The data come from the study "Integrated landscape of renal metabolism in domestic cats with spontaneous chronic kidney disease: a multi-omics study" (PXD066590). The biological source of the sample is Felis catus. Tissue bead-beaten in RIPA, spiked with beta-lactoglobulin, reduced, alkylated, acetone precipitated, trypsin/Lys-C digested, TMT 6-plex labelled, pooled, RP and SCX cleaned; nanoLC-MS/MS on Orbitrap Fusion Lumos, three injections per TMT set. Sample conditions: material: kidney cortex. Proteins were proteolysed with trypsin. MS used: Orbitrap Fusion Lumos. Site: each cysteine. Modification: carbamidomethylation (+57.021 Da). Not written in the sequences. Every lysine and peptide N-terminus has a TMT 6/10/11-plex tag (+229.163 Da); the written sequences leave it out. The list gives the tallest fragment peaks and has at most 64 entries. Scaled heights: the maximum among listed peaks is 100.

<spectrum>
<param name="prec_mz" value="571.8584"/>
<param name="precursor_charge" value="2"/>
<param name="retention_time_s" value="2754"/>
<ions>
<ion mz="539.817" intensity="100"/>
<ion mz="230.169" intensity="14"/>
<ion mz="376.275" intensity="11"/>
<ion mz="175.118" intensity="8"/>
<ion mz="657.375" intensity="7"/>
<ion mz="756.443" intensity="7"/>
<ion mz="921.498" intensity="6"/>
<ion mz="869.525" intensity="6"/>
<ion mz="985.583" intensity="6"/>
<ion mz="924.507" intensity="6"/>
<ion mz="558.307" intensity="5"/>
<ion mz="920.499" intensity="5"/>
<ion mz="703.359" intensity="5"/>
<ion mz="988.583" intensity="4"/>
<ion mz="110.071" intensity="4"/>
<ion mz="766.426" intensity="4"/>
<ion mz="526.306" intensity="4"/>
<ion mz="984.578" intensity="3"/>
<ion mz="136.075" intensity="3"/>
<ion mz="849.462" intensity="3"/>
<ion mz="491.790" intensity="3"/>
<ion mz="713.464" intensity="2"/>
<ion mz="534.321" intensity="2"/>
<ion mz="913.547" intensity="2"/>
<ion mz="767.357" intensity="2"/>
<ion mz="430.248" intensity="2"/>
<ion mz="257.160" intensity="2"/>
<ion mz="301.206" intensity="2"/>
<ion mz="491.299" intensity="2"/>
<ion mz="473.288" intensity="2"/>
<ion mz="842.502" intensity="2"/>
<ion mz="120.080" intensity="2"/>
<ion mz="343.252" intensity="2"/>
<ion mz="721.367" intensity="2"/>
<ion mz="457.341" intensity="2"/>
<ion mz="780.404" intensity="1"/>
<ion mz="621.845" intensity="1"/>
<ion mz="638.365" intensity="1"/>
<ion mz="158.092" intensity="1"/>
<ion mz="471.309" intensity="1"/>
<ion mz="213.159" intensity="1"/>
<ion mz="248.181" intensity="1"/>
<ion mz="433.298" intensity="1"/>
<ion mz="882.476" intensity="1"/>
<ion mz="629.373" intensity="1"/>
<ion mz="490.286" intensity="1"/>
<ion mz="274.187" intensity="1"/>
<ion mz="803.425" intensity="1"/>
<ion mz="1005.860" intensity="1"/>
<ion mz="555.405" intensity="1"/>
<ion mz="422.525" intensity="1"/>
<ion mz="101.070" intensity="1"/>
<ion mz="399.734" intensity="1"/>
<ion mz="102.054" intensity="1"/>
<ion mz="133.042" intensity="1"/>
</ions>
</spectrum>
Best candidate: AEQVVLVR
Match confidence: confident
Close rivals: none found
Mods: only the fixed ones
Bond coverage: 7 of 7
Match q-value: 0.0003
Protein: Ig-like domain-containing protein (NECTIN2, A0ABI7Y602)
Protein's organism: Felis catus
Peak labels: y1+ 175.12, y2+ 274.19, y6+ 713.46, y7+ 842.50, b1+ 301.21, b2+ 430.25, b3+ 558.31, b4+ 657.38, b5+ 756.44, b6+ 869.53, y1-NH3+ 158.09, y2-NH3+ 257.16, imm Q 101.07, imm E 102.05, cleaved tag 230.17